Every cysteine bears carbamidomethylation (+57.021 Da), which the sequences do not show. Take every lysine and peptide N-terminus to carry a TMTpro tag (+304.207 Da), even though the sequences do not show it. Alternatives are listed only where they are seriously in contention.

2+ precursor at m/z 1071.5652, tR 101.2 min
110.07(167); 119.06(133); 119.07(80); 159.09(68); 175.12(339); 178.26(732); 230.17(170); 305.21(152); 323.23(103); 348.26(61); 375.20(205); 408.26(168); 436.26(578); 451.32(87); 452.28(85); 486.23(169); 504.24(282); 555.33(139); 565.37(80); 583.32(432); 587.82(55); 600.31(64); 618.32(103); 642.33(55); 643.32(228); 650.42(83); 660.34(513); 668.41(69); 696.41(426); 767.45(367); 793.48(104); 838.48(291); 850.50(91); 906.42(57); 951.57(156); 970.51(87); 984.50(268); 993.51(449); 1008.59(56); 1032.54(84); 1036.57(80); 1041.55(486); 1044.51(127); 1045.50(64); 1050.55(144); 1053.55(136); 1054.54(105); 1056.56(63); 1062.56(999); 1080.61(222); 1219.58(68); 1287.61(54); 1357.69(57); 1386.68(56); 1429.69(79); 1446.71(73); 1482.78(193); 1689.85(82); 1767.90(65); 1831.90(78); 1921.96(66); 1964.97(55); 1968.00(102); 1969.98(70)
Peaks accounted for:
y1 175.12
y3 375.20
y4 504.24
y5 660.34
y13 1446.71
b1 436.26
b2 583.32
b3 696.41
b4 767.45
b5 838.48
b6 951.57
b7 1080.61
b11 1482.78
b15 1968.00
b15^2+ 984.50
y4-H2O 486.23
y5-H2O 642.33
y5-NH3 643.32
y9-H2O 1044.51
y9-NH3 1045.50
y11-NH3 1287.61
y13-NH3 1429.69
y15-NH3 1689.85
a1 408.26
a2 555.33
a3 668.41
p-H2O^2+ 1062.56
whole tag 305.21
Peptide: MFLAALESSLDREAER (0.99)
PTMs: only the fixed ones | Formula: C86[13C]7H153N23[15N]2O30S | Explained intensity: 60% | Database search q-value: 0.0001 | Source protein: Tripartite motif-containing protein 72 (Trim72, Q1XH17) | Organism: Mus musculus | Residues whose order the peaks leave open: S8-D11, A14-E15

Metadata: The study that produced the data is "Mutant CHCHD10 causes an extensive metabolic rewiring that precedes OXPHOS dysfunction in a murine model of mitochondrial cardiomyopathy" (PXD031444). The sample was prepared from Mus musculus. Sample details: material: heart. The proteins were cleaved with trypsin. Mass spectrometer: Orbitrap Fusion Lumos. Fragmentation method: HCD.